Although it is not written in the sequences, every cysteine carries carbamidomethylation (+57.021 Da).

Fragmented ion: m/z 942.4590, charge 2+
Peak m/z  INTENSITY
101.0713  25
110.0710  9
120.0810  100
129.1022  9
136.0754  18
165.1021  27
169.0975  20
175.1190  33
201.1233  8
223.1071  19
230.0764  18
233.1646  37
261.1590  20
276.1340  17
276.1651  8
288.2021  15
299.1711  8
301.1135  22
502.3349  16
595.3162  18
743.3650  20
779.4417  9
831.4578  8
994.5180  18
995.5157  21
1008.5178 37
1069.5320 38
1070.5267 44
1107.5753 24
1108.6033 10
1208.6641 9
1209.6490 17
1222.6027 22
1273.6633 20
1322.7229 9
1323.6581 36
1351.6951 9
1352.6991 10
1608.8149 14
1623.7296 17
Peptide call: FINDATDVNDALGYVTR [high]
Modified residues: none | Molecular formula: C82H126N22O29 | Calculated mass: 1882.9061 Da | Precursor error: -1.4 ppm | Cleavages seen: 9 of 16 | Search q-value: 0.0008 | Protein's organism: Homo sapiens | Neutral mass: 1882.903 Da | Order not shown by the fragments: F1-I2, N3-A5, N9-D10, A11-L12, G13-V15
Peak annotations: 120.0810 is imm. F | 136.0754 is imm. Y | 175.1190 is y1 | 201.1233 is internal-VT | 230.0764 is internal-ND | 233.1646 is a2 | 261.1590 is b2 | 276.1651 is y2 | 301.1135 is internal-NDA | 595.3162 is y5 | 779.4417 is y7 | 1008.5178 is y9 | 1107.5753 is y10 | 1222.6027 is y11 | 1323.6581 is y12 | 1623.7296 is y15

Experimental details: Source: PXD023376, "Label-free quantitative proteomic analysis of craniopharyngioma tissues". The sample was obtained from Homo sapiens. Recorded for this sample: material: tumor tissue; clinical group: papillary craniopharyngioma. Digestion enzyme: trypsin. MS2 spectra: HCD, acquired on Q Exactive Plus.